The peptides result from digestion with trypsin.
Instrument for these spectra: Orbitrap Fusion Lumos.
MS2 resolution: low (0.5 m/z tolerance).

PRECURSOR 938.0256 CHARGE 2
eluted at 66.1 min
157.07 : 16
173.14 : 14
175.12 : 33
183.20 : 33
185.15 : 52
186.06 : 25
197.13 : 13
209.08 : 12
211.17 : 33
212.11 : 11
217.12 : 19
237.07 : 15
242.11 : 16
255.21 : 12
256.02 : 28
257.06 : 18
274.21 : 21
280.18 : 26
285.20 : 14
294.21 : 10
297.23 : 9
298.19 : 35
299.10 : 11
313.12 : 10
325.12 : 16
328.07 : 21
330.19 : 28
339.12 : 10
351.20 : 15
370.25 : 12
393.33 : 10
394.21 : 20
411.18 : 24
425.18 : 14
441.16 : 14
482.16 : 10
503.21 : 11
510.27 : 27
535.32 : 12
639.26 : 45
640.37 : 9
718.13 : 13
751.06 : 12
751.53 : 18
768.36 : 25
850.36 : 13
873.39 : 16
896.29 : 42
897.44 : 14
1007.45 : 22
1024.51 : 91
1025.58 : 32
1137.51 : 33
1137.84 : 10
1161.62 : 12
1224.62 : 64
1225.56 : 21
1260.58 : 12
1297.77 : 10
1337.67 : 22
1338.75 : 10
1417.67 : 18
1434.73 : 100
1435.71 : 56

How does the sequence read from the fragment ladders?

The precursor is at m/z 938.0256, its charge is 2+, and its neutral mass is 1874.037 Da.

y ions read from the C-terminal end; the starting point is water plus a proton (19.018):
y1 175.12: +156.10 = R
y2 274.21: +99.09 = V
y3 411.18: +136.97 = H
y4 510.27: +99.09 = V
y5 639.26: +128.99 = E
y6 768.36: +129.10 = E
y7 896.29: +127.93 = K/Q
y8 1024.51: +128.22 = K/Q
y9 1137.51: +113.00 = L/I
y10 1224.62: +87.11 = S
y11 1337.67: +113.05 = L/I
y12 1434.73: +97.06 = P
The last y ion falls 440.31 short of MH+, which corresponds to an open gap

Start at 1.007 (a proton) and follow the b series from the N-terminus:
b2 185.15: +184.14 = a gap consistent with A + L/I, or P + S
b3 256.02: +70.87 = A
b4 313.12: +57.10 = G
b5 441.16: +128.04 = K/Q

These steps get as far as {184.14}AG(K/Q)PLSL(K/Q)(K/Q)EEVHVR, leaving the gaps open. L is written for L/I.

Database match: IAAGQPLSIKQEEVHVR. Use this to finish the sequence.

184.14 = IA (calculated 184.121)
Calculated mass 1874.037 Da; observed 1874.037 Da.

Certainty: 0.99
Interpreted peaks: y12 at 1434.73, y8 at 1024.51, y10 at 1224.62, y12 13C at 1435.71, b2 at 185.15, y5 at 639.26, y7 at 896.29, y9 at 1137.51, y1 at 175.12, y8 13C at 1025.58, b3 at 256.02, y4 at 510.27, y6 at 768.36, y3 at 411.18, y8-NH3 at 1007.45, y11 at 1337.67, y2 at 274.21, y10 13C at 1225.56, y3-NH3 at 394.21, a2 or y1-H2O at 157.07, a4 at 285.20, y7 13C at 897.44, b5 at 441.16, y12²⁺ at 718.13, b4 at 313.12, y11 13C at 1338.75, y5 13C at 640.37